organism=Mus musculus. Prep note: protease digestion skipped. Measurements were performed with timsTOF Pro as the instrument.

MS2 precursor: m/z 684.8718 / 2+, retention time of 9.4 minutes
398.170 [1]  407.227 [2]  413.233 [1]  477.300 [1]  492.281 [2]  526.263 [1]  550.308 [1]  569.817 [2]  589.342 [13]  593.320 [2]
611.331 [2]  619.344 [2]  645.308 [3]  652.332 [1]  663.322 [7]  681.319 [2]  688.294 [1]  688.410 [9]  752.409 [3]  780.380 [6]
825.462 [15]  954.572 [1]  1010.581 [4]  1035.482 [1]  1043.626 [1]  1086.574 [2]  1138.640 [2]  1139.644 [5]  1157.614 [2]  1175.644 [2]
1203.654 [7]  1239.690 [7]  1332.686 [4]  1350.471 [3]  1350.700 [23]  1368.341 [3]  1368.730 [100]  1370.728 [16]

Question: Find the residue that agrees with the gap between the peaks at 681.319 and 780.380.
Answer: Gap 99.061: valine (V), residue mass 99.068.

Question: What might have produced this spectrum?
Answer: ETGAGKHVPRAVF
Est. probability: 99%

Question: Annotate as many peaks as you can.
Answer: {"492.281": "y4", "589.342": "y5 +P", "688.410": "y6 +V", "825.462": "y7 +H", "413.233": "y7^2", "1010.581": "y9 +GK", "1138.640": "y11 +GA", "569.817": "y11^2", "1239.690": "y12 +T", "681.319": "b7", "780.380": "b8 +V", "1203.654": "b12", "611.331": "y12-H2O^2", "398.170": "b5-H2O", "526.263": "b6-H2O", "663.322": "b7-H2O", "1086.574": "b11-H2O", "593.320": "b12-H2O^2", "1368.730": "precursor"}